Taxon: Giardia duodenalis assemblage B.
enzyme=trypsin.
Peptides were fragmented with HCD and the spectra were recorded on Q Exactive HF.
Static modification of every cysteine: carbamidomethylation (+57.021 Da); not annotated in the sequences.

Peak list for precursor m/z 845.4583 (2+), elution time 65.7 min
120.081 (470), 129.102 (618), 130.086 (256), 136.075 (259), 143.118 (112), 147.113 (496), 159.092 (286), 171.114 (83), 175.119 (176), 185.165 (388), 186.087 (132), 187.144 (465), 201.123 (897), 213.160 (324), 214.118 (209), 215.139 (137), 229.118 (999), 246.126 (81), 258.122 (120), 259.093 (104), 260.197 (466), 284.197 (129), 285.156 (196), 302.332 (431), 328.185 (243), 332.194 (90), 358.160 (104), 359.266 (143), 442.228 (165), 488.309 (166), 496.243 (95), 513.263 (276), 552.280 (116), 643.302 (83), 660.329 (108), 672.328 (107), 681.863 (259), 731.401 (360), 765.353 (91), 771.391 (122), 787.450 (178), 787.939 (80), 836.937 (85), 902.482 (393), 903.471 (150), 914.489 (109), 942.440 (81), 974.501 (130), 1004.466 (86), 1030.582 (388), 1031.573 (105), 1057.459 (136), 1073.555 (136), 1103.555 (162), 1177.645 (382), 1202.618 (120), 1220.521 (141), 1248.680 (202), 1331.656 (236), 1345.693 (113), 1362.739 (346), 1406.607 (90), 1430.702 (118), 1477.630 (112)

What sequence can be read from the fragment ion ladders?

The precursor has m/z 845.4583 and charge 2+, which gives a neutral mass of 1688.902 Da.

The y ions, taken from the C-terminus, build up from water plus a proton (19.018):
y1 147.113: +128.095 = K
y2 260.197: +113.084 = L/I
y3 359.266: +99.069 = V
y4 488.309: +129.043 = E
y? 787.450: +299.141 = residues not identified by this step
y? 902.482: +115.032 = D
y? 1030.582: +128.100 = K
y? 1177.645: +147.063 = F
y? 1248.680: +71.035 = A
y? 1362.739: +114.059 = N
Delta (MH+ - last y): 327.17 = residues not identified by this step

Take a proton (1.007) as the start and read the b series from the N-terminus:
b2 229.118: +228.111 = a gap that fits D + L/I, or E + V, or M + P (order open)
b3 328.185: +99.067 = V
b4 442.228: +114.043 = N
b5 513.263: +71.035 = A
b6 660.329: +147.066 = F
b8 903.471: +243.142 = a gap that fits R + S (order open)
b9 974.501: +71.030 = A
b10 1073.555: +99.054 = V
b12 1331.656: +258.101 = a mass that would fit E + E
MH+ - H2O - last b ion: 340.24 = residues not identified by this step

Across the two ladders, b 1073.555 to the complement of y 488.309: 129.05 = E

The steps fix <228.111>VNAFKDAVEEVLK, where a mass stands for residues that they leave open. Mass does not tell L from I, so L stands for either.

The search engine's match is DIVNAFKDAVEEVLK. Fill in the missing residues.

Gap 228.111 -> DI (228.111)
Whole peptide: calculated 1688.899 Da, measured 1688.902.

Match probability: 99%
Interpreted peaks: 229.118 is b2, 201.123 is a2, 129.102 is y1-H2O, 147.113 is y1, 120.081 is immonium F, 260.197 is y2, 902.482 is y8, 185.165 is IV-CO internal, 1030.582 is y9, 1177.645 is y10, 731.401 is y13 2+, 1362.739 is y12, 213.160 is IV internal, 513.263 is b5, 681.863 is y12 2+, 130.086 is y1-NH3, 328.185 is b3, 1331.656 is b12, 214.118 is VN internal, 1248.680 is y11, 285.156 is VNA internal, 787.450 is y7, 488.309 is y4, 442.228 is b4, 903.471 is b8, 359.266 is y3, 1073.555 is b10, 186.087 is NA internal, 974.501 is b9, 771.391 is b7-NH3, 1202.618 is b11, 1430.702 is b13, 1345.693 is y12-NH3, 143.118 is AV-CO internal, 660.329 is b6, 358.160 is VEE internal, 259.093 is EE internal, 496.243 is b5-NH3, 836.937 is p-NH3 2+, 171.114 is AV internal, 643.302 is b6-NH3, 787.939 is y14 2+